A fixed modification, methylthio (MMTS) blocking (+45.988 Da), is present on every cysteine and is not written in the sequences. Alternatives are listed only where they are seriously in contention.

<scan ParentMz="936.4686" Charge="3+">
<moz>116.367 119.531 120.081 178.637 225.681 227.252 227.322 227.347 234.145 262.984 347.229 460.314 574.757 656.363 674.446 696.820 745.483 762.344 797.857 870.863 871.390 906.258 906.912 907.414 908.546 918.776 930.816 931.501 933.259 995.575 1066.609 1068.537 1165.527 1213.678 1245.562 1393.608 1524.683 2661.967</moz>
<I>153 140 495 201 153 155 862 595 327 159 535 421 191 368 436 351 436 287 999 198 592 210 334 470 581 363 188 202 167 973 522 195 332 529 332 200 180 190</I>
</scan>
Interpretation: VDLTQVMDDEVFMAFASYATIILSK
Posterior probability: 0.90
Modified residues: none; Cleavages seen: 11 of 24; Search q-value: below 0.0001; Protein: Microsomal glutathione S-transferase 1 (MGST1, P10620); Neutral mass: 2806.384 Da
Explained peaks:
| m/z | ion |
|---|---|
| 995.58 | y9+ |
| 908.55 | y8+ |
| 347.23 | y3+ |
| 1213.68 | y11+ |
| 1066.61 | y10+ |
| 120.08 | imm(F) |
| 674.45 | y6+ |
| 745.48 | y7+ |
| 460.31 | y4+ |
| 656.36 | b6+ |
| 1245.56 | b11+ |
| 234.15 | y2+ |

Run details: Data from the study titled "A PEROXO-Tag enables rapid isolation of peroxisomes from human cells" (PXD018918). Source organism: Homo sapiens. Enzyme: trypsin. Measured on Q Exactive HF-X.